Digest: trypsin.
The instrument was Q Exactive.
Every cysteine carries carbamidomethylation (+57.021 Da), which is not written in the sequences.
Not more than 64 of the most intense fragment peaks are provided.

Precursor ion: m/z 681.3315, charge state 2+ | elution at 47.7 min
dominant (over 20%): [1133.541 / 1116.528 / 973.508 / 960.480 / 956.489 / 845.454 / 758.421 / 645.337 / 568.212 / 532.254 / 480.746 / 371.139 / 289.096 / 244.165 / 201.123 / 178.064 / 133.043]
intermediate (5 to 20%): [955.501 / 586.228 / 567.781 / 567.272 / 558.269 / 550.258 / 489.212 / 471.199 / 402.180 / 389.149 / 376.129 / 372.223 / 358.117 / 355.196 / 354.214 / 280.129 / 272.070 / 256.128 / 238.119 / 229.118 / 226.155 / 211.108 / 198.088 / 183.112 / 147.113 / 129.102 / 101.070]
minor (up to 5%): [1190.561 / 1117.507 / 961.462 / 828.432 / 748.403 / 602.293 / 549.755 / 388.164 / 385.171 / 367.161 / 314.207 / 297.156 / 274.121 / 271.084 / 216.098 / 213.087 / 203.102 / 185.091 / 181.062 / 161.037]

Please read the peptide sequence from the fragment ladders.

Converting the precursor at m/z 681.3315 (2+) to neutral mass gives 1360.648 Da.

The y-ion series, read from the C-terminus, with a start of 19.018 (water plus a proton):
y1 147.113: +128.095 = K
y2 244.165: +97.052 = P
y3 372.223: +128.058 = Q
y4 532.254: +160.031 = C(+57.02)
y5 645.337: +113.083 = L/I
y6 758.421: +113.084 = L/I
y7 845.454: +87.033 = S
y8 973.508: +128.054 = Q
y9 1133.541: +160.033 = C(+57.02)
The whole peptide (MH+) lies 228.11 above the last y ion, matching a gap consistent with D + L/I, or E + V

b ions, from the N-terminus, starting at a proton (1.007):
b2 229.118: +228.111 = a gap consistent with D + L/I, or E + V, or M + P
b3 389.149: +160.031 = C(+57.02)

Putting the steps together: <gap 228.111>CQSLLCQPK. This is not a full sequence. Any L could be I.

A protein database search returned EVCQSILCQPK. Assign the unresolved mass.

The gap of 228.111 is EV, calculated 228.111.
The whole peptide comes to 1360.648 Da, against 1360.648 measured.

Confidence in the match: 99%
Assigned peaks:
| m/z | ion |
|---|---|
| 101.070 | imm Q |
| 129.102 | y1-18 |
| 133.043 | imm C(cam) |
| 147.113 | y1 |
| 198.088 | internal QS-18 |
| 201.123 | a2 |
| 211.108 | b2-18 |
| 216.098 | internal QS |
| 226.155 | y2-18 |
| 229.118 | b2 |
| 244.165 | y2 |
| 274.121 | internal LC |
| 289.096 | internal CQ |
| 314.207 | internal SIL |
| 354.214 | y3-18 |
| 355.196 | y3-17 |
| 358.117 | internal CQS-18 |
| 371.139 | b3-18 |
| 372.223 | y3 |
| 376.129 | internal CQS |
| 388.164 | internal VCQ |
| 389.149 | b3 |
| 402.180 | internal LCQ |
| 489.212 | internal CQSI |
| 532.254 | y4 |
| 558.269 | y9-18^2 |
| 567.272 | y9^2 |
| 586.228 | b5-18 |
| 645.337 | y5 |
| 758.421 | y6 |
| 828.432 | y7-17 |
| 845.454 | y7 |
| 955.501 | y8-18 |
| 956.489 | y8-17 |
| 973.508 | y8 |
| 1133.541 | y9 |